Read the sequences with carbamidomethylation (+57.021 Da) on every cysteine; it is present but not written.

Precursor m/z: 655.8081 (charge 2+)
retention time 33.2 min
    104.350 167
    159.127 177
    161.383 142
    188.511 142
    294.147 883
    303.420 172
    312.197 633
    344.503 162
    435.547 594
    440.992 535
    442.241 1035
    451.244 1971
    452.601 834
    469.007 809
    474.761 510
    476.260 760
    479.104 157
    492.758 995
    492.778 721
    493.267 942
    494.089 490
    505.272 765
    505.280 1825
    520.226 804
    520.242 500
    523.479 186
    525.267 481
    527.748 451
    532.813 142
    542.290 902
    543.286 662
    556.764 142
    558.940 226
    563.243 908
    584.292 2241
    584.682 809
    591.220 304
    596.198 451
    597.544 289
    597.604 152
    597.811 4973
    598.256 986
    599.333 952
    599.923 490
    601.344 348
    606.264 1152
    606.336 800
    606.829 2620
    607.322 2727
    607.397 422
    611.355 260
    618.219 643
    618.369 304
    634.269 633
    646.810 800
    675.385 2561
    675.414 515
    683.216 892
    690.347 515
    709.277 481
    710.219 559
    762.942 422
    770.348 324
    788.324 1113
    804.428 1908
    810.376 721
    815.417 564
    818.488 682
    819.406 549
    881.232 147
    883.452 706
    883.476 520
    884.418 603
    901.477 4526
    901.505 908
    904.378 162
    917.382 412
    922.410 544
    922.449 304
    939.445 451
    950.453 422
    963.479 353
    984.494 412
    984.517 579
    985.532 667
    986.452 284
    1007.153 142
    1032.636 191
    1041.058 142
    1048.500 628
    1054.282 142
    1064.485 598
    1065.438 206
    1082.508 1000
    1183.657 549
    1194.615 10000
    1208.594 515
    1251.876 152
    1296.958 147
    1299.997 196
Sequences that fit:
1) EVT(ph)PEGLQMVK 99%
Modifications: phosphorylation on T3
Elemental formula: C53H92N13O21PS
Precursor error: +2.1 ppm
Intensity explained: 27%
Bond coverage: 7 of 10
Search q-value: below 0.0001
Protein match: Bifunctional phosphoribosylaminoimidazole carboxylase/phosphoribosylaminoimidazole succinocarboxamide synthetase (PAICS, P22234)
Protein positions: 236-246
Protein's organism: Homo sapiens
Measured neutral mass: 1309.602 Da
Order not fixed by the main ion series: E1-V2, Q8-M9, V10-K11
Peak identities: 442.241 is y8-H2O^2, 451.244 is y8^2, 492.758 is y9-H3PO4^2, 505.280 is y4, 525.267 is internal-PEGLQ, 542.290 is y10-H3PO4^2, 601.344 is y5-NH3, 618.219 is b5-H2O, 618.369 is y5, 646.810 is precursor-H2O^2, 675.385 is y6, 788.324 is b7-H2O, 804.428 is y7, 883.476 is y8-H2O, 901.477 is y8, 984.517 is y9-H3PO4, 1064.485 is y9-H2O, 1065.438 is b9, 1082.508 is y9

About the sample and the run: Organism of origin: Homo sapiens. The digest was prepared with trypsin.